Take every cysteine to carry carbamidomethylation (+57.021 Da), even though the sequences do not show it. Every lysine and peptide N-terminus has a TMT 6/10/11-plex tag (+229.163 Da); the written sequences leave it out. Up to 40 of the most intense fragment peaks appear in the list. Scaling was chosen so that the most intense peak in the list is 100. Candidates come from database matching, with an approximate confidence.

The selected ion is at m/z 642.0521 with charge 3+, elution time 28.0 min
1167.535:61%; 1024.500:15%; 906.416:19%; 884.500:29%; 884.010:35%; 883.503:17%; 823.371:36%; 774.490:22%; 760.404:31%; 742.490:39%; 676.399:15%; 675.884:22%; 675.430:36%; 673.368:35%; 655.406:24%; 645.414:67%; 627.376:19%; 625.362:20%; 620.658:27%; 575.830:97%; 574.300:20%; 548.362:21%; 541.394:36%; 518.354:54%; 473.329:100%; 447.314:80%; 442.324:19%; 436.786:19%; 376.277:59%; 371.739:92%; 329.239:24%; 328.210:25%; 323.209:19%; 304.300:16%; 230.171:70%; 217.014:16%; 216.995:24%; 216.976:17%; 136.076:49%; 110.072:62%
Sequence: VKGEYDVTTPK
Reliability: very strong
PTMs: only the fixed ones | Molecular formula: C79[13C]12H149N16[15N]3O25 | Calculated mass: 1923.1286 Da | Matched intensity: 35% | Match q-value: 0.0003 | Protein's organism: Rattus norvegicus | Measured neutral mass: 1923.134 Da | Order taken from the database: K2-E4, Y5-D6
Fragment matches:
- 136.076: Y immonium
- 230.171: cleaved tag
- 329.239: b1+
- 376.277: y1+
- 436.786: b4++
- 473.329: y2+
- 575.830: b6++
- 625.362: b7++
- 675.430: y4+
- 675.884: b8++
- 774.490: y5+

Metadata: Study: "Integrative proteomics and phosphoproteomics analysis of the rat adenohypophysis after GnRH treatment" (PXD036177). The sample was prepared from Rattus norvegicus. The sample was digested using trypsin. MS2 spectra: HCD, acquired on Q Exactive HF.